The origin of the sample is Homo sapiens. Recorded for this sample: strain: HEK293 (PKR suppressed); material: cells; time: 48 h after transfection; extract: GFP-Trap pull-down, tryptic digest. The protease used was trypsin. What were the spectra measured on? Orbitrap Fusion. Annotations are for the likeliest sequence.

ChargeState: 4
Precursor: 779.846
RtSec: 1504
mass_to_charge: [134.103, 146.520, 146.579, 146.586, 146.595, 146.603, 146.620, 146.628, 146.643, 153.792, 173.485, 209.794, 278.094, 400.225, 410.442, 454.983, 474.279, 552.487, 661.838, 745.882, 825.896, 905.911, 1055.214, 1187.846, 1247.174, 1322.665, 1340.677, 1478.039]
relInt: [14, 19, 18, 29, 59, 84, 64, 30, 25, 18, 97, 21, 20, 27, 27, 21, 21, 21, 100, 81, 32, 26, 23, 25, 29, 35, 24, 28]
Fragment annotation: 1322.665: y12; 661.838: y12²⁺; 745.882: y14²⁺ +PA; 825.896: y15²⁺ +C[+57.0215]
Putative peptide: GGAGNTSTSC[+57.0215]GDSNSIC[+57.0215]PAPSTM[+15.9949]SKAEEAKK
Confidence: 0.60